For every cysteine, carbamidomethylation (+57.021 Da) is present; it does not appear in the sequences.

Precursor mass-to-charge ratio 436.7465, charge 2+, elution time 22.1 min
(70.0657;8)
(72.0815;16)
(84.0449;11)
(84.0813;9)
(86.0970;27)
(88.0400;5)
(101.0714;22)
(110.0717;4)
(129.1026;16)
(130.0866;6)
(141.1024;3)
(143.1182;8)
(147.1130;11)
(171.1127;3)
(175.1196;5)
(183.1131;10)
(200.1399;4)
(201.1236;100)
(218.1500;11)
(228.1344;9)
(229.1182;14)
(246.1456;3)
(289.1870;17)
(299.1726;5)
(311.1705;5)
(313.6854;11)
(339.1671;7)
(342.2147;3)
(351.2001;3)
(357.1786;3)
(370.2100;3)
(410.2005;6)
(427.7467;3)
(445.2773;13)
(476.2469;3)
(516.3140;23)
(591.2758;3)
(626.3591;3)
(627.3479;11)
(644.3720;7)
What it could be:
#1 DLQAGVAAK (very high, 99%)
Modified residues: none
Calculated mass: 871.4763 Da
Precursor error: +2.4 ppm
Share of listed intensity explained: 85%
Backbone bonds with an ion: 6 of 8
Neutral mass: 871.478 Da
Order taken from the database: D1-L2, G5-V6
Peak assignments: 72.0815 immonium V, 84.0449 immonium Q-NH3, 84.0813 immonium K-NH3, 86.0970 immonium L/I, 88.0400 a1, 101.0714 immonium Q, 129.1026 y1-H2O, 130.0866 y1-NH3, 143.1182 internal VA-CO, 147.1130 y1, 171.1127 internal VA, 200.1399 y2-H2O, 201.1236 a2, 218.1500 y2, 228.1344 internal AGV, 229.1182 b2, 289.1870 y3, 299.1726 internal AGVA, 339.1671 b3-H2O, 357.1786 b3, 370.2100 internal LQAG, 410.2005 b4-H2O, 445.2773 y5, 516.3140 y6, 627.3479 y7-NH3, 644.3720 y7

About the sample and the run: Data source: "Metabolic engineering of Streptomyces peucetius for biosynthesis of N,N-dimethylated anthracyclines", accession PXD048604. Species sampled: Streptomyces peucetius subsp. caesius. The peptides come from proteins digested with trypsin. Acquisition details: instrument Q Exactive HF, fragmentation HCD.